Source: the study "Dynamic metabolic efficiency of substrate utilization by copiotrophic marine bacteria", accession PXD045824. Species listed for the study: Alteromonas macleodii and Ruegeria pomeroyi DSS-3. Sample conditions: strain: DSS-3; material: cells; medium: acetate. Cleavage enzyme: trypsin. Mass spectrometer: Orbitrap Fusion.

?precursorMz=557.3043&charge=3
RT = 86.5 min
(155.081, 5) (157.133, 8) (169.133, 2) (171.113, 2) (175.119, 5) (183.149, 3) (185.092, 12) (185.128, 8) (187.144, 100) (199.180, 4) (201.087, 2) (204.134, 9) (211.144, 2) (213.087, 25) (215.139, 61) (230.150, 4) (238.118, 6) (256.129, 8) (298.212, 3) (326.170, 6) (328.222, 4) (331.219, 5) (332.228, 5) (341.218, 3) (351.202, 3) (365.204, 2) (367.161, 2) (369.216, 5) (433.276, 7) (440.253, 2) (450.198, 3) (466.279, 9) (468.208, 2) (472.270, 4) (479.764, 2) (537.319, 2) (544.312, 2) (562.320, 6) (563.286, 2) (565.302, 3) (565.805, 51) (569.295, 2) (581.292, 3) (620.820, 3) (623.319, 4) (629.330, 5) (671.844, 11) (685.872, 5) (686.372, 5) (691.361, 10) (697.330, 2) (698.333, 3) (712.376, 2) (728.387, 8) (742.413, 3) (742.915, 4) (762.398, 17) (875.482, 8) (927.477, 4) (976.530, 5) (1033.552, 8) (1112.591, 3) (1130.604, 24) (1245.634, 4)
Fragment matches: {"155.081": "internal PG", "157.133": "internal LA-CO", "183.149": "internal LP-CO", "185.092": "internal PD-CO", "185.128": "internal LA", "187.144": "a2", "201.087": "internal AE", "204.134": "y2", "211.144": "internal LP", "213.087": "internal PD", "215.139": "b2", "230.150": "internal TK", "238.118": "internal PGT-H2O", "256.129": "internal PGT", "326.170": "internal LPD", "328.222": "b3", "332.228": "y3", "367.161": "internal PDPG", "369.216": "internal PGTL", "433.276": "y4", "440.253": "internal PGTLA", "468.208": "internal PDPGT", "479.764": "y9-H2O++", "544.312": "y5-H2O", "562.320": "y5", "565.805": "y11++", "569.295": "internal PGTLAE", "581.292": "internal PDPGTL", "623.319": "y12++", "671.844": "y13++", "691.361": "y6", "728.387": "y14++", "762.398": "y7", "875.482": "y8", "976.530": "y9", "1033.552": "y10", "1112.591": "y11-H2O", "1130.604": "y11", "1245.634": "y12"}
Sequences that fit:
1) TLLPDPGTLAEETKGK | 99%
PTMs: none | Calculated monoisotopic mass: 1668.8934 Da | Mass error: -1.4 ppm | Cleavages seen: 13 of 15 | Protein match: Saccharopine dehydrogenase (SPO0601, Q5LVU4) | Species: Ruegeria pomeroyi | Measured neutral mass: 1668.891 Da | Order not fixed by the main ion series: T1-L2, G15-K16